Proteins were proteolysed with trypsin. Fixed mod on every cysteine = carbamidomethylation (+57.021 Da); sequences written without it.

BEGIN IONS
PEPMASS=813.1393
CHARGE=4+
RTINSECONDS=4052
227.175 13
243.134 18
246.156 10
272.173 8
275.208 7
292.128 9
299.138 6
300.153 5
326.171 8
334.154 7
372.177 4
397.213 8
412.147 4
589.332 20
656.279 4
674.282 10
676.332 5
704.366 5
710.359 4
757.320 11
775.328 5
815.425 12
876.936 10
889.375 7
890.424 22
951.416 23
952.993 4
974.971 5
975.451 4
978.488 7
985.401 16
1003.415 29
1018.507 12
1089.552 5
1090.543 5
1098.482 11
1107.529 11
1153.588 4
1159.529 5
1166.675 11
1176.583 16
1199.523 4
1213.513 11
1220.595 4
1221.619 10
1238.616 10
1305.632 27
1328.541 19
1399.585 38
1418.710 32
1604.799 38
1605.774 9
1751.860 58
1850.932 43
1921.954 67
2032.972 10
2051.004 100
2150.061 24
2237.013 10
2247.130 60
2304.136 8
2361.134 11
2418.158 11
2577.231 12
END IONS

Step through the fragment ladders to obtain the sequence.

The uncharged mass of the precursor at m/z 813.1393 (4+) is 3248.528 Da.

From a start of water plus a proton (19.018), the y ions read from the C-terminal end:
y2 275.208: +256.190 = a gap consistent with K + K
y 589.332: +314.124 = maybe Q + W; order not shown
y 704.366: +115.034 = D
y 890.424: +186.058 = maybe A + D, or E + G; order not shown
y 1018.507: +128.083 = K
y 1089.552: +71.045 = A
y 1176.583: +87.031 = S
y 1305.632: +129.049 = E
y 1418.710: +113.078 = L/I
y 1604.799: +186.089 = W
y 1751.860: +147.061 = F
y 1850.932: +99.072 = V
y 1921.954: +71.022 = A
y 2051.004: +129.050 = E
y 2150.061: +99.057 = V
y 2247.130: +97.069 = P
y 2304.136: +57.006 = G
MH+ - last y ion: 945.40 = an unassigned stretch

b series, N-terminal residue first, counted from a proton (1.007):
b2 243.134: +242.127 = maybe E + L/I, or K + N; order not shown
b3 372.177: +129.043 = E
b 674.282: +302.105 = an unassigned stretch
b 775.328: +101.046 = T
b 889.375: +114.047 = a gap consistent with N, or G + G
b 1003.415: +114.040 = a gap consistent with N, or G + G
b 1199.523: +196.108 = maybe P + V; order not shown

Between the cleavages of b 889.375 and y 2304.136, by the precursor mass: 57.03 = G

So far the sequence reads <242.127>E<302.105>T<114.047>GGPVEAVFWLESAK<186.058>D<314.124><256.190>, with masses in place of the unread parts. Leu and Ile weigh the same, so both are written L.

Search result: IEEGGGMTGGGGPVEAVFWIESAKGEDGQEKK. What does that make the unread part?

242.127 Da is IE, whose residues add up to 242.127.
302.105 Da is GGGM, whose residues add up to 302.105.
114.047 Da is GG, whose residues add up to 114.043.
186.058 Da is GE, whose residues add up to 186.064.
314.124 Da is GQE, whose residues add up to 314.123.
256.190 Da is KK, whose residues add up to 256.190.
Whole peptide: calculated 3248.530 Da, measured 3248.528.

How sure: high
Ions assigned:
ion	m/z
y(2)	275.208
y(5)	589.332
y(6)	704.366
y(8)	890.424
y(9)	1018.507
y(10)	1089.552
y(11)	1176.583
y(12)	1305.632
y(13)	1418.710
y(14)	1604.799
y(15)	1751.860
y(16)	1850.932
y(17)	1921.954
y(18)	2051.004
y(19)	2150.061
y(20)	2247.130
y(21)	2304.136
y(22)	2361.134
y(23)	2418.158
b(2)	243.134
b(3)	372.177
b(7)	674.282
b(8)	775.328
b(10)	889.375
b(12)	1003.415
b(14)	1199.523
y(18)-H2O	2032.972
b(7)-H2O	656.279
b(8)-H2O	757.320
b(12)-H2O	985.401
int(VEA)	300.153
int(PVE)	326.171
int(FW)	334.154